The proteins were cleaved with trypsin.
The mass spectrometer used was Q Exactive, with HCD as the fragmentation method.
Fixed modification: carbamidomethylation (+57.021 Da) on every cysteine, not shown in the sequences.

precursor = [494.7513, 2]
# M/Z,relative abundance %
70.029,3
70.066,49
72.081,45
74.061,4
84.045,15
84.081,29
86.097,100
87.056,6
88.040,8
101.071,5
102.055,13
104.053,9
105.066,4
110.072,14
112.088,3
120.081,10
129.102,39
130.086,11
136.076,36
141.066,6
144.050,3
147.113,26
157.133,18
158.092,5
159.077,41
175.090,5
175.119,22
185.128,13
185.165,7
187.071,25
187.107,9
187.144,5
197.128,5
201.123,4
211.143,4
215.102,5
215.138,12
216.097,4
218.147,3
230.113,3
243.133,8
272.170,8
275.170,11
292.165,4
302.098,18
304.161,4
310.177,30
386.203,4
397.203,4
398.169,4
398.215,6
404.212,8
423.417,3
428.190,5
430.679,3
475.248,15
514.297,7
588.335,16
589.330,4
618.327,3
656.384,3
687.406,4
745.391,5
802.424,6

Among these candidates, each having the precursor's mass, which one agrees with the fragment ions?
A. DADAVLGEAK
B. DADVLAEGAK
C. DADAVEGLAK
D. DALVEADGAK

B.

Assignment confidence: confident, 99%
Peak annotations: imm. V 72.08; imm. E-H2O 84.05; imm. K-NH3 84.08; imm. L/I 86.10; a1 88.04; imm. E 102.06; y1-H2O 129.10; y1-NH3 130.09; y1 147.11; int LA-CO 157.13; a2 159.08; int LA 185.13; b2 187.07; int DV-CO 187.11; y2-NH3 201.12; int DV 215.10; y2 218.15; y3 275.17; b3 302.10; y4-H2O 386.20; y4 404.21; y5 475.25; y6 588.34; y7 687.41; y8 802.42